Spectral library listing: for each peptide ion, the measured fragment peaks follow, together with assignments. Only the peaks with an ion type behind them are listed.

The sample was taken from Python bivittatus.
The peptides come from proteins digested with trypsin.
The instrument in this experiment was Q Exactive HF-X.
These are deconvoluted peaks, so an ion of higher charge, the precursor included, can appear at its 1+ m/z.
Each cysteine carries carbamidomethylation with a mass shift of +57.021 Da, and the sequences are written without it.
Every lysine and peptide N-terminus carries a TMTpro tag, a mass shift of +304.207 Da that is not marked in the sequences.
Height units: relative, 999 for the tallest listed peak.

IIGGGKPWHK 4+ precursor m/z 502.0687
2005.252:79 = p
1587.962:85 = y9
1474.878:73 = y8
1417.885:72 = b8
1389.887:125 = a8
1134.750:999 = b6
1106.755:268 = a6
871.511:236 = y4
774.459:160 = y3
757.431:52 = y3-NH3
702.447:95 = b5
645.425:99 = b4
604.374:152 = internal-GGGK
588.403:103 = b3
588.379:992 = y2
570.369:61 = y2-H2O
547.353:51 = internal-GGK
531.383:233 = b2
451.320:726 = y1
418.299:607 = b1
390.304:165 = a1
305.214:551 = cleaved tag
284.139:105 = internal-PW
256.145:203 = internal-PW-CO
159.092:90 = imm. W
110.072:629 = imm. H
Estimated confidence: secure, 99%

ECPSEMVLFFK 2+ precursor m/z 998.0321
1995.058:999 = p
1561.810:90 = y10
1544.746:93 = b10
1401.778:194 = y9
1397.677:241 = b9
1369.680:45 = a9
1250.609:477 = b8
1137.524:559 = b7
1109.531:73 = a7
1088.650:117 = y6
1038.456:539 = b6
1010.461:64 = a6
957.610:140 = y5
907.416:386 = b5
879.420:60 = a5
858.541:381 = y4
778.374:87 = b4
745.457:443 = y3
657.328:45 = internal-PSEMVL
598.389:403 = y2
594.288:398 = b2
566.293:154 = a2
544.244:59 = internal-PSEMV
451.320:491 = y1
445.176:58 = internal-PSEM
434.257:464 = b1
406.263:93 = a1
305.214:158 = cleaved tag
120.081:51 = imm. F
Estimated confidence: secure, 99%